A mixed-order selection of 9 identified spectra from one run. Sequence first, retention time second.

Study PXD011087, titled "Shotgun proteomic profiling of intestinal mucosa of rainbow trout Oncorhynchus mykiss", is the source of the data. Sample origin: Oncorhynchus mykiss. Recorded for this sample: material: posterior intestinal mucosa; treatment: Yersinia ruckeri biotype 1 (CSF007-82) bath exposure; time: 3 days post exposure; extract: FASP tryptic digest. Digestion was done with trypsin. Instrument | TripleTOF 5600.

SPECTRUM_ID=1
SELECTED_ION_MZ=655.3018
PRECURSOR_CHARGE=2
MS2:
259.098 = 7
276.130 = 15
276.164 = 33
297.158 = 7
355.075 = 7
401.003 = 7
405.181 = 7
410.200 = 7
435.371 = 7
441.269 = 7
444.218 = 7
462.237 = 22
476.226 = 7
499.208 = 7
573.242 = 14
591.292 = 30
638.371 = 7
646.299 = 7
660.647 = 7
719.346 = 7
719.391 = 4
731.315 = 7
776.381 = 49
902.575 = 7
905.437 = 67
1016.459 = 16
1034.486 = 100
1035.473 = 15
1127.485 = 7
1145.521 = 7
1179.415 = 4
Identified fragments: b2 = 276.130, y2 = 276.164, b3 = 405.181, y4-18 = 444.218, y4 = 462.237, b5-18 = 573.242, p-18^2 = 646.299, b6 = 719.346, y7 = 776.381, y8 = 905.437, y9-18 = 1016.459, y9 = 1034.486, y10-17 = 1145.521
Sequences that fit: {"FQEEGKEGETR": "confident"}
RT: 14.8 min

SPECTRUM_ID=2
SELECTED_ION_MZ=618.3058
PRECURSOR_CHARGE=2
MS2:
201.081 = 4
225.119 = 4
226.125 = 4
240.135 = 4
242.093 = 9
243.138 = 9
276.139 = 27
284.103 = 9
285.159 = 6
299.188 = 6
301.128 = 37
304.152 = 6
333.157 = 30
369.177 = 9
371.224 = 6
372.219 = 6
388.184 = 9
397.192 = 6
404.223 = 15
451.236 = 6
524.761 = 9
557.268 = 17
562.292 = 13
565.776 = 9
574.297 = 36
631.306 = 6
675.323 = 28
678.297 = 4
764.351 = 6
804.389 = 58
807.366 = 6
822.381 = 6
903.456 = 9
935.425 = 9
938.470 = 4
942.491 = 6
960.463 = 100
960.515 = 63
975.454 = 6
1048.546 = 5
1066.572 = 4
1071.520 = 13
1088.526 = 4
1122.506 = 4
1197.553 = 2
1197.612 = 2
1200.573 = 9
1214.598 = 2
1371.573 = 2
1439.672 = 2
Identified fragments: internal QGV = 285.159, b3 = 333.157, y5-17 = 557.268, y5 = 574.297, y7 = 804.389, y8 = 903.456, y10-17 = 1071.520
Sequences that fit: {"FQGVETPSQSR": "confident"}
RT: 29.9 min

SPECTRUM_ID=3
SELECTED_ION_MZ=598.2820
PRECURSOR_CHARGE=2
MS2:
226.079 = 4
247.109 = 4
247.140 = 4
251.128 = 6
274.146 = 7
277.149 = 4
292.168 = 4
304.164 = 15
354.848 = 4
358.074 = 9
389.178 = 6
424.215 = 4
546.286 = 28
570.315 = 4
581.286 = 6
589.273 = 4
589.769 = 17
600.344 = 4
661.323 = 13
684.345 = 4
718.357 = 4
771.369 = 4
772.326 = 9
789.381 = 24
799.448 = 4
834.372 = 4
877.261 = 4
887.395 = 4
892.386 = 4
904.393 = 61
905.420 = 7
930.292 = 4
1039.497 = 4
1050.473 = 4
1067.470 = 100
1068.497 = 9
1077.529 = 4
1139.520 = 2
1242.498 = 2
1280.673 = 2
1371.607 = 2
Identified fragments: b2 = 292.168, y2 = 304.164, y4 = 546.286, p-17^2 = 589.769, y5 = 661.323, y6-18 = 771.369, y6 = 789.381, y8 = 1067.470
Sequences that fit: {"KYDQDLEER": "confident"}
RT: 22.4 min

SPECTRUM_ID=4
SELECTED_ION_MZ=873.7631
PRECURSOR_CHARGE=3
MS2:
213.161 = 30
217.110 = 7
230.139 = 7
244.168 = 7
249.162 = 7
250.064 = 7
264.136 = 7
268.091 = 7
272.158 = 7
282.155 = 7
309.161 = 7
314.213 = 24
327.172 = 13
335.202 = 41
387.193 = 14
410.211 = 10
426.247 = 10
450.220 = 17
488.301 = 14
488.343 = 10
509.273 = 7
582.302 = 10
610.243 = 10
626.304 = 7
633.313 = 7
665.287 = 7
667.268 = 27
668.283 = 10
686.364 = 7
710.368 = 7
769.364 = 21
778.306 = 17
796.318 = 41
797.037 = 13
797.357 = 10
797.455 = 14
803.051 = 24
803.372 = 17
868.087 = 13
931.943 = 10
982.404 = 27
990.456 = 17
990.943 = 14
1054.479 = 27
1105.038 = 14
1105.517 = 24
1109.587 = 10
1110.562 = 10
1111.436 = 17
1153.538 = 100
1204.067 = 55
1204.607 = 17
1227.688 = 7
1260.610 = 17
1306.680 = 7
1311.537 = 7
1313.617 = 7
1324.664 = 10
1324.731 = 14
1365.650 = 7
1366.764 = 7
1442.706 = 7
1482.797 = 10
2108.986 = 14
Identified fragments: b2 = 213.161, b3 = 314.213, y4 = 450.220, y5 = 610.243, y6 = 667.268, y20^3 = 769.364, y7-18 = 778.306, y7 = 796.318, p-17^3 = 868.087, y8 = 982.404, y17^2 = 990.456, y18^2 = 1054.479, y9 = 1111.436, y20^2 = 1153.538, y21^2 = 1204.067, y22^2 = 1260.610, y11 = 1311.537
Sequences that fit: {"VLTPTQVQSRPTSIEWEGC(+57.02)DSTK": "confident"}
RT: 50.0 min

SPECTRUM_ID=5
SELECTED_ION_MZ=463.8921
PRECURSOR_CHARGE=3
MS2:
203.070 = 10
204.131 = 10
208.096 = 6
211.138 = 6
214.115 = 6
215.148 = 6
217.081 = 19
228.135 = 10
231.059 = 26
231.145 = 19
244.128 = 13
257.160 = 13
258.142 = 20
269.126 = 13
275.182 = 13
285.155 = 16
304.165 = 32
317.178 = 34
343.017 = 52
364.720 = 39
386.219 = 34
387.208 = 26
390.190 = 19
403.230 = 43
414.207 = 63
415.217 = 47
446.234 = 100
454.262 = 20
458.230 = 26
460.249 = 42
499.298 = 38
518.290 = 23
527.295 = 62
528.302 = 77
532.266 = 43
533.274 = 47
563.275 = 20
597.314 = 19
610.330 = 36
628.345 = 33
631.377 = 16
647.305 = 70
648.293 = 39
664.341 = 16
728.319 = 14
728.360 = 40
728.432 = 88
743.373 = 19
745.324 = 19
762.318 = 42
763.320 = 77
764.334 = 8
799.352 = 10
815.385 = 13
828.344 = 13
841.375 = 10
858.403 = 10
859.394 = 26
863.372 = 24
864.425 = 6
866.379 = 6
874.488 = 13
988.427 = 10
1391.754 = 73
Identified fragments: y2 = 304.165, a4 = 386.219, y3 = 403.230, b4 = 414.207, a5 = 499.298, b5 = 527.295, y4 = 532.266, b6-18 = 610.330, b6 = 628.345, y5 = 647.305, b7 = 743.373, y6 = 762.318, b8-17 = 841.375, b8 = 858.403, y7 = 863.372
Sequences that fit: {"RAGELTDDEVER": "confident"}
RT: 25.8 min

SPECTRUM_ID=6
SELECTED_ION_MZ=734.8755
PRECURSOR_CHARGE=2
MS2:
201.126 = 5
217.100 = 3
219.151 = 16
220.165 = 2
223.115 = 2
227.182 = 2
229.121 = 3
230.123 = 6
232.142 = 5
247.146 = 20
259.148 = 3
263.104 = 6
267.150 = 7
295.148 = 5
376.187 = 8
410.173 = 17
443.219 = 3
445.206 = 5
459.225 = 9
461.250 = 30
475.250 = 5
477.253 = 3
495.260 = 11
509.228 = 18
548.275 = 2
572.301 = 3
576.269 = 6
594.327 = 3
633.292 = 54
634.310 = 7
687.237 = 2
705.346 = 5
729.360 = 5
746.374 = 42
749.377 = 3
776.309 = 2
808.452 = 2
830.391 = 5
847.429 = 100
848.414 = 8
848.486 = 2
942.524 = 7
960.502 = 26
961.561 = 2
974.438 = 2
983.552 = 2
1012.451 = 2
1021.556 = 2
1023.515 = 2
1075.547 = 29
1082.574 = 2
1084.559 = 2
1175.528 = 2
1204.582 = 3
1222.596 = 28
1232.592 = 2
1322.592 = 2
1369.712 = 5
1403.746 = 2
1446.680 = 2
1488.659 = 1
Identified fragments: a2 = 219.151, y2 = 232.142, b2 = 247.146, internal FD = 263.104, internal FDI = 376.187, internal FFD = 410.173, y5 = 461.250, y6 = 576.269, y7 = 633.292, y8-17 = 729.360, y8 = 746.374, y9-17 = 830.391, y9 = 847.429, y10 = 960.502, y11 = 1075.547, y12-18 = 1204.582, y12 = 1222.596
Sequences that fit: {"VFFDITIGDSAAGR": "confident"}
RT: 69.5 min

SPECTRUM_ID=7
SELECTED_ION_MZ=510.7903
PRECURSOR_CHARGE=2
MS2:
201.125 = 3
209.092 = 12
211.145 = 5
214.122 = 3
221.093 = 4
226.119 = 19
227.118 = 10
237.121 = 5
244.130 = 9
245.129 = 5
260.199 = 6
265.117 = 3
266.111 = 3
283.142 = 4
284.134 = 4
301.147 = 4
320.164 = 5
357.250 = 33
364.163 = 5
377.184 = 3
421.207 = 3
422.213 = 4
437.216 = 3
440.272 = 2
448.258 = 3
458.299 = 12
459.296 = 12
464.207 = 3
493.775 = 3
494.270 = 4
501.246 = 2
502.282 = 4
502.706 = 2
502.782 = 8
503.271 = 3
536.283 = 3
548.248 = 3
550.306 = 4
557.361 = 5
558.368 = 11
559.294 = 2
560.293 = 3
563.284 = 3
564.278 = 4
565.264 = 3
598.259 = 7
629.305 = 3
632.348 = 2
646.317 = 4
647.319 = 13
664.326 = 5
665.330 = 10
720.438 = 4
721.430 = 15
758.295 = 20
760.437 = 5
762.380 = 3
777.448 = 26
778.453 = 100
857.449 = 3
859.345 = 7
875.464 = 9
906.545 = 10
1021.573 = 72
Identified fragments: b2-18 = 226.119, b2 = 244.130, y2 = 260.199, b3-18 = 283.142, b3 = 301.147, y3 = 357.250, internal GYVT = 421.207, internal KGYV = 448.258, y4 = 458.299, b4 = 464.207, p-17^2 = 502.282, y5 = 557.361, b5 = 563.284, b6-18 = 646.317, b6 = 664.326, y6 = 720.438, y7-17 = 760.437, y7 = 777.448, b8-17 = 857.449
Sequences that fit: {"DKGYVTPIK": "confident"}
RT: 27.5 min

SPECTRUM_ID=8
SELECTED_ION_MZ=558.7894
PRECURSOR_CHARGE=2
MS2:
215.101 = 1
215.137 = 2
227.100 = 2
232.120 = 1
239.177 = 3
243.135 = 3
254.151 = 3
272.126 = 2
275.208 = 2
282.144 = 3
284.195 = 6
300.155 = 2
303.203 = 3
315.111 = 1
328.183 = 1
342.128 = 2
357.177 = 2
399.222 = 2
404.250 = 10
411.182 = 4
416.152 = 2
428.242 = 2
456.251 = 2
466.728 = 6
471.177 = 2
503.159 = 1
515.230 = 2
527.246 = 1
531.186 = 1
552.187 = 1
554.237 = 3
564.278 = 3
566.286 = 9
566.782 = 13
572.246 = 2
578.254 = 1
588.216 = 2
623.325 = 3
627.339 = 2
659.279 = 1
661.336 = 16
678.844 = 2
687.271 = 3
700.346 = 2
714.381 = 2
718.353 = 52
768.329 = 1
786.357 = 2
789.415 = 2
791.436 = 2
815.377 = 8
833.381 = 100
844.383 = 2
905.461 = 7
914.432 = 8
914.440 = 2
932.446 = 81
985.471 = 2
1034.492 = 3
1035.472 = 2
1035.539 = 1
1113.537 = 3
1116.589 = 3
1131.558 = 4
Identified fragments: internal VD = 215.101, internal VDG = 272.126, b3 = 284.195, y3 = 303.203, internal GPC(+57.02) = 315.111, internal LVD = 328.183, b4 = 399.222, y4 = 404.250, b5 = 456.251, y9^2 = 466.728, internal PC(+57.02)TGV = 515.230, y5 = 564.278, y6 = 661.336, y7-18 = 700.346, y7 = 718.353, y8-18 = 815.377, y8 = 833.381, y9-18 = 914.440, y9 = 932.446
Sequences that fit: {"ALVDGPC(+57.02)TGVK": "confident"}
RT: 33.5 min

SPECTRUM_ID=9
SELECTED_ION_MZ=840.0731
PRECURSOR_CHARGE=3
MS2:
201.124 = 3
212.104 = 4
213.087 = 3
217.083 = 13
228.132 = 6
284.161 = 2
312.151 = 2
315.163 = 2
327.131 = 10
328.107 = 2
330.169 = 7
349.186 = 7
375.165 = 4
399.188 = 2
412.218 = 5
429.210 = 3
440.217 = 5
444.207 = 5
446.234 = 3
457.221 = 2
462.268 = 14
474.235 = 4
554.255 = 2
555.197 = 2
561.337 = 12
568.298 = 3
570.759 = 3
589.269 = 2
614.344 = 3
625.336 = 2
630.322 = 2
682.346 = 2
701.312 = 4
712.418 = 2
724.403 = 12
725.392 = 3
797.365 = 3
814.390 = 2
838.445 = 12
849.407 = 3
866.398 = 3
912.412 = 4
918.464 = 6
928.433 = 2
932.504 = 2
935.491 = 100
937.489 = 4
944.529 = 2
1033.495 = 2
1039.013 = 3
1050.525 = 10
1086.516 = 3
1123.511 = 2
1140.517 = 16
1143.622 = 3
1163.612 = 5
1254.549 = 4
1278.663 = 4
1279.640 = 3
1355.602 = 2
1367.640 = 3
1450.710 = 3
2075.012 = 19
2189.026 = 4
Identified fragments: internal IS = 201.124, internal NP = 212.104, internal PD = 213.087, b2 = 217.083, internal NPD = 327.131, b3 = 330.169, y3 = 349.186, internal PNY = 375.165, internal DLNP = 440.217, b4 = 444.207, y4 = 462.268, internal PNYV = 474.235, y5 = 561.337, internal PDNLKG = 625.336, y6 = 724.403, y7 = 838.445, b8-17 = 866.398, y8-17 = 918.464, y8 = 935.491, y9-17 = 1033.495, y9 = 1050.525, y20-17^2 = 1086.516, y10 = 1163.612, b13 = 1355.602, y19 = 2075.012
Sequences that fit: {"TDLNPDNLKGGDDLDPNYVISSR": "confident"}
RT: 56.3 min